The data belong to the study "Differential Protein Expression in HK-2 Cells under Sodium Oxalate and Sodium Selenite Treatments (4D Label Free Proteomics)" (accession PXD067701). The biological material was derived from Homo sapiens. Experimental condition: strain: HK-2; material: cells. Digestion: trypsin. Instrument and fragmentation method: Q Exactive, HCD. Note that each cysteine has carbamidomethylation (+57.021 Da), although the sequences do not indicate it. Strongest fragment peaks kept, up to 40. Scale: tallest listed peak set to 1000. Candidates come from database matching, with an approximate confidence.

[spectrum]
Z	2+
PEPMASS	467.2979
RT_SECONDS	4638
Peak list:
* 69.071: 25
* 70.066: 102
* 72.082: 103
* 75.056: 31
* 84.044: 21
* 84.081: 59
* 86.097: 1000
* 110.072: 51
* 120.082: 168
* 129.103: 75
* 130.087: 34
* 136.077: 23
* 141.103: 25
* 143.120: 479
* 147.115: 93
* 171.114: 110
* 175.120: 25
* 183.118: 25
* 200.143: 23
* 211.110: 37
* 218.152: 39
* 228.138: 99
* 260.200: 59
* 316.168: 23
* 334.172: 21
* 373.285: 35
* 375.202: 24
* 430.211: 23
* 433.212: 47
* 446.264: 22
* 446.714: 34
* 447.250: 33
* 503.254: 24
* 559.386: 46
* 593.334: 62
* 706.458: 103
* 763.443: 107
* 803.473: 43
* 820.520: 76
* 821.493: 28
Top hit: INFSVILK, probability 98%
Elemental formula: C45H76N10O11
Order taken from the database: I1-N2, S4-V5
Identified fragments: 86.097 immonium L/I, 120.082 immonium F, 72.082 immonium V, 706.458 y6, 228.138 b2, 147.115 y1, 129.103 y1-H2O, 260.200 y2, 84.081 immonium K-NH3, 559.386 y5, 803.473 y7-NH3, 211.110 b2-NH3, 373.285 y3, 130.087 y1-NH3, 375.202 b3, 200.143 a2